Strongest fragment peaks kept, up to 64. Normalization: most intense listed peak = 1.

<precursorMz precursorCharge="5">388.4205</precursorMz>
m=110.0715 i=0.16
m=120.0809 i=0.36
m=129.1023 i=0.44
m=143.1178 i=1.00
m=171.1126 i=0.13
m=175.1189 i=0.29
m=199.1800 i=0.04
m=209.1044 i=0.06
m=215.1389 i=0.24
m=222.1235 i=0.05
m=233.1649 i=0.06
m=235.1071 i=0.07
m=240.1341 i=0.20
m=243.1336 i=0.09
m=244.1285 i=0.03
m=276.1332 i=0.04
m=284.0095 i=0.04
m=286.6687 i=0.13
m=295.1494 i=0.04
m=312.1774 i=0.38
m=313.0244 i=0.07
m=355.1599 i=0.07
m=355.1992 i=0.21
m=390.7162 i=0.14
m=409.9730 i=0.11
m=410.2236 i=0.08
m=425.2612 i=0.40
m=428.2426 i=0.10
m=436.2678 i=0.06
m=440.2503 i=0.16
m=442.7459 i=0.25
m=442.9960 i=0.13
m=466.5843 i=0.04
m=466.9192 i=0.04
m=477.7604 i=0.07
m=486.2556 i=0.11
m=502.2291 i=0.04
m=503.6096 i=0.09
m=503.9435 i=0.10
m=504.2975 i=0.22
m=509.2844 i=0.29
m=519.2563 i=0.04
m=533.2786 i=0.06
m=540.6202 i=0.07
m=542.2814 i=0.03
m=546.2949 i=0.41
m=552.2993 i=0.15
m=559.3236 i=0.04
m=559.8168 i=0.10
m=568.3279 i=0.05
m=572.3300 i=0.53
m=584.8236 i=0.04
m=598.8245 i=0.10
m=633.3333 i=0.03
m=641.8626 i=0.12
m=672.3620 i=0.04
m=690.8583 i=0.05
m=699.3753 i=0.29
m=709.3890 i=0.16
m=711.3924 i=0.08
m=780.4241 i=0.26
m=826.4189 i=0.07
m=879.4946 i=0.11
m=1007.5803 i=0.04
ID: GLLEKDFQKVAHFIHR, probability 99%
Modifications: none
Chemical formula: C90H140N26O22
Theoretical neutral mass: 1937.0636 Da
Precursor mass error: +1.3 ppm
Backbone bonds with an ion: 14 of 15
Protein match: Serine hydroxymethyltransferase, cytosolic (SHMT1, P34896)
Residues: 412-427
Taxon: Homo sapiens
Precursor neutral mass: 1937.066 Da
Peak annotations:
110.0715,immonium H
120.0809,immonium F
143.1178,a2
171.1126,b2
175.1189,y1
209.1044,int(AH)
215.1389,int(LE-CO)
243.1336,int(LE)
244.1285,int(KD)
276.1332,int(FQ)
286.6687,y4++
295.1494,y2-NH3
312.1774,y2
355.1992,y5++
390.7162,y6++
425.2612,y3
428.2426,y10+++
436.2678,int(KVAH)
440.2503,y7++
466.5843,y11+++
466.9192,y11+++ iso1
486.2556,int(LEKD)
504.2975,y8++
509.2844,y12+++
519.2563,int(KDFQ)
552.2993,y13+++
559.8168,y9-NH3++
568.3279,y9++
572.3300,y4
641.8626,y10++
690.8583,y11-NH3++
699.3753,y11++
709.3890,y5
780.4241,y6
879.4946,y7
1007.5803,y8

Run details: Sample: Homo sapiens. The digestion used trypsin. Note that fragmentation was by HCD.